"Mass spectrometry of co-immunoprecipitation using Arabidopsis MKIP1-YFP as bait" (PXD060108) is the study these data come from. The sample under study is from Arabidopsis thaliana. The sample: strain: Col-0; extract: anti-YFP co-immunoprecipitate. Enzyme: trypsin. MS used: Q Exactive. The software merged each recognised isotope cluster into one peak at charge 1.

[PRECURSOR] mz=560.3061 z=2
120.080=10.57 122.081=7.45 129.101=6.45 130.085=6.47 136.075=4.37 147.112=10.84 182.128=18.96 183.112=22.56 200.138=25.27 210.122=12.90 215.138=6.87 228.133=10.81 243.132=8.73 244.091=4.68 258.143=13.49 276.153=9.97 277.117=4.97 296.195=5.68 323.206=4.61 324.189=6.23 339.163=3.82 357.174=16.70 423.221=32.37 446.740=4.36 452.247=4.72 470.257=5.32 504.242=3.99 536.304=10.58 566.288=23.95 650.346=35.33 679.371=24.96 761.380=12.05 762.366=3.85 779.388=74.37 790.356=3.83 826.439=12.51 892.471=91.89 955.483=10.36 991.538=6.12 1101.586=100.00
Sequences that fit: {"QVIENIFEK": 0.99}
Modifications: none | Cleavages seen: 8 of 8 | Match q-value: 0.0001 | Measured neutral mass: 1118.598 Da | Residues whose order the peaks leave open: none
Annotation: 120.080 imm(F), 129.101 y1-H2O, 130.085 y1-NH3, 147.112 y1, 200.138 a2, 210.122 b2-H2O, 215.138 int. IE-CO, 228.133 b2, 243.132 int. IE, 244.091 int. EN, 258.143 y2-H2O, 276.153 y2, 277.117 int. FE, 323.206 b3-H2O, 324.189 b3-NH3, 339.163 int. IEN-H2O, 357.174 int. IEN, 423.221 y3, 446.740 y7^2, 452.247 b4-H2O, 470.257 b4, 504.242 int. ENIF, 536.304 y4, 566.288 b5-H2O, 650.346 y5, 679.371 b6-H2O, 761.380 y6-H2O, 762.366 y6-NH3, 779.388 y6, 826.439 b7-H2O, 892.471 y7, 955.483 b8-H2O, 991.538 y8